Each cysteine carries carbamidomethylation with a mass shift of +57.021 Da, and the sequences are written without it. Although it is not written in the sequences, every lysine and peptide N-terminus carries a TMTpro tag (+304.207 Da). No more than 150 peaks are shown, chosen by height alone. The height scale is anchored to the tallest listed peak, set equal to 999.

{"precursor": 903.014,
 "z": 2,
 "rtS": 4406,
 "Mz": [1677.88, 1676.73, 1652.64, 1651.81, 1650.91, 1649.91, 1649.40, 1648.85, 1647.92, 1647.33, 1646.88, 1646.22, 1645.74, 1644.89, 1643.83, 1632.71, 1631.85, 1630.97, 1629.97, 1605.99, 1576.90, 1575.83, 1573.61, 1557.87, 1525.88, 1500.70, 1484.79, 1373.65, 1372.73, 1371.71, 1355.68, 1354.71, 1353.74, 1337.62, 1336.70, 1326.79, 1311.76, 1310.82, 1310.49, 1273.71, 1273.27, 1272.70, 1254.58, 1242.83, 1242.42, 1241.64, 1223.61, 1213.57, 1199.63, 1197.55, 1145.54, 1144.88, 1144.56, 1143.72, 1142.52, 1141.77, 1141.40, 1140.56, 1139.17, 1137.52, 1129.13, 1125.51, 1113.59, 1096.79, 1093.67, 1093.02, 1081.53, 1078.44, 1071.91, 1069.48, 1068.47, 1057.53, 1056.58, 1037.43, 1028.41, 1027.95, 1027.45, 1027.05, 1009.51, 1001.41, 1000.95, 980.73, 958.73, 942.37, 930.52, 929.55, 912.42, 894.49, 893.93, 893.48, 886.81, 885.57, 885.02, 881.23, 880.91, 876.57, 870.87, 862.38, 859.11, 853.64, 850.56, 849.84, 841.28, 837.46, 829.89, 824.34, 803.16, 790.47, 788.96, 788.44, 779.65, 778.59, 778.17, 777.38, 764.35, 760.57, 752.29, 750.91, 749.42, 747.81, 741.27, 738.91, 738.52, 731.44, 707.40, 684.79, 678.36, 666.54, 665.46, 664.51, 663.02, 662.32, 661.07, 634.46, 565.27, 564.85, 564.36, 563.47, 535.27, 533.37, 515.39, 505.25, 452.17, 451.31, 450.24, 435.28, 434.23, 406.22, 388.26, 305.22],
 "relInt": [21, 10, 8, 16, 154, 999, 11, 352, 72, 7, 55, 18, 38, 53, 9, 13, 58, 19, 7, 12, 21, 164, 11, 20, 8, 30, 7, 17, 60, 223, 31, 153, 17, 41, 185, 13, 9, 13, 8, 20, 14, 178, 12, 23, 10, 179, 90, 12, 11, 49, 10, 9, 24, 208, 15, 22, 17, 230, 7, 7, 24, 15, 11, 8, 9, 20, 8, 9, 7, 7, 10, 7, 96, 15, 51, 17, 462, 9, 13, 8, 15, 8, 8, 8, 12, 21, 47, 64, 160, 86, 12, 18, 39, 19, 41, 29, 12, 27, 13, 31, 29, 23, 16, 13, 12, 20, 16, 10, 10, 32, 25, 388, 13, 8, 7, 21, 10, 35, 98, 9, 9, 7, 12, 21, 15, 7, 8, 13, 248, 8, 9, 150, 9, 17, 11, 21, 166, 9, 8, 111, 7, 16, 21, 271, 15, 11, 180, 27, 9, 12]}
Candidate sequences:
  EVESYDLTLK 99%
Modified residues: only the fixed ones
Chemical formula: C69[13C]14H135N13[15N]4O26
Calculated mass: 1804.0115 Da
Intensity explained: 55%
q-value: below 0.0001
From protein: Peptidase S8/S53 domain-containing protein (KY5_5080, A0A291QEW0)
Taxon: Streptomyces formicae
Residues whose order the peaks leave open: none
Annotated peaks:
* 451.31 = y1
* 564.36 = y2
* 665.46 = y3
* 778.59 = y4
* 893.48 = y5
* 1056.58 = y6
* 1143.72 = y7
* 1272.70 = y8
* 1371.71 = y9
* 434.23 = b1
* 533.37 = b2
* 662.32 = b3
* 749.42 = b4
* 912.42 = b5
* 1027.45 = b6
* 1140.56 = b7
* 1241.64 = b8
* 1354.71 = b9
* 760.57 = y4-H2O
* 876.57 = y5-NH3
* 731.44 = b4-H2O
* 1223.61 = b8-H2O
* 1336.70 = b9-H2O
* 406.22 = a1
* 893.93 = p-H2O²⁺
* 435.28 = b1 iso1
* 452.17 = y1 iso1
* 666.54 = y3 iso1
* 779.65 = y4 iso1
* 1057.53 = y6 iso1
* 1141.40 = b7 iso1
* 1144.56 = y7 iso1
* 1337.62 = b9-H2O iso1
* 1355.68 = b9 iso1
* 1372.73 = y9 iso1

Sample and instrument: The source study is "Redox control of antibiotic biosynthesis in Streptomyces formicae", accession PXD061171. Taxonomy: Streptomyces formicae. Conditions of this sample: material: whole-cell biomass; medium: SFM agar; time: 5 days growth. The proteins underwent trypsin digestion. Instrument = Orbitrap Eclipse; fragmentation = CID. Fragment m/z values are accurate only to about 0.5.